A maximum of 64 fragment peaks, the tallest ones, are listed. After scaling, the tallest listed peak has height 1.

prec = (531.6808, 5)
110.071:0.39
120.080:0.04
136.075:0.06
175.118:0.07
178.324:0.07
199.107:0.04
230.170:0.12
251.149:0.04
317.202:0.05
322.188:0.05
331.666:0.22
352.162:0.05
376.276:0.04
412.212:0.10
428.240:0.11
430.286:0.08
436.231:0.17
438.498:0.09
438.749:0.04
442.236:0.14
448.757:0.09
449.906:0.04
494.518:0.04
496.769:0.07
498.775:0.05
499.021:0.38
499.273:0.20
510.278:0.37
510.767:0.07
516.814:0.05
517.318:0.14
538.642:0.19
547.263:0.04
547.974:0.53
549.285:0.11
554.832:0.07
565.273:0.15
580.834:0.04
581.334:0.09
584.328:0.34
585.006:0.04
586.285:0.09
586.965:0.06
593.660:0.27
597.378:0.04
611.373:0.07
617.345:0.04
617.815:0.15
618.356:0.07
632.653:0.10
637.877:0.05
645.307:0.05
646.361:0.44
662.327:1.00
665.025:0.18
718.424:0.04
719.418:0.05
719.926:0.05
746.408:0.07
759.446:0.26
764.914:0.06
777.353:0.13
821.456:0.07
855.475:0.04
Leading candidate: (tmt)-SLSELHC(cam)DK(tmt)LHVDPENFR (99%)
Modifications: a TMT 6/10/11-plex tag on the N-terminus, carbamidomethylation on C7 and a TMT 6/10/11-plex tag on K9; Chemical formula: C110[13C]8H186N30[15N]2O35S; Theoretical neutral mass: 2653.3688 Da; Mass error: -0.5 ppm; Matched intensity: 63%; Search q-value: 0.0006; Protein match: Hemoglobin fetal subunit beta (P02081); Protein positions: 86-103; Neutral mass: 2653.368 Da; Termini: one end was not made by the enzyme
Fragment annotation: H immonium = 110.071, F immonium = 120.080, y1 = 175.118, cleaved tag = 230.170, internal-LH = 251.149, b1 = 317.202, y2 = 322.188, y5++ = 331.666, internal-HVD = 352.162, b2 = 430.286, y3 = 436.231, b6++ = 448.757, b9+++ = 510.278, b3 = 517.318, y4-H2O = 547.263, b10+++ = 547.974, y4 = 565.273, b8++ = 586.285, y12+++ = 586.965, b11+++ = 593.660, y13+++ = 632.653, b4 = 646.361, y5 = 662.327, b13+++ = 665.025, internal-C(cam)DK(tmt)L = 746.408, b5 = 759.446, b9++ = 764.914, y6 = 777.353, b10++ = 821.456

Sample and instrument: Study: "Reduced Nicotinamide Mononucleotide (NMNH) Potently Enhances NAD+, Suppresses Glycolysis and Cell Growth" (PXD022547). This sample is of Homo sapiens origin. Conditions of this sample: material: cultured cells. Digestion protease: trypsin. The instrument was Orbitrap Fusion Lumos, and the fragmentation method was HCD.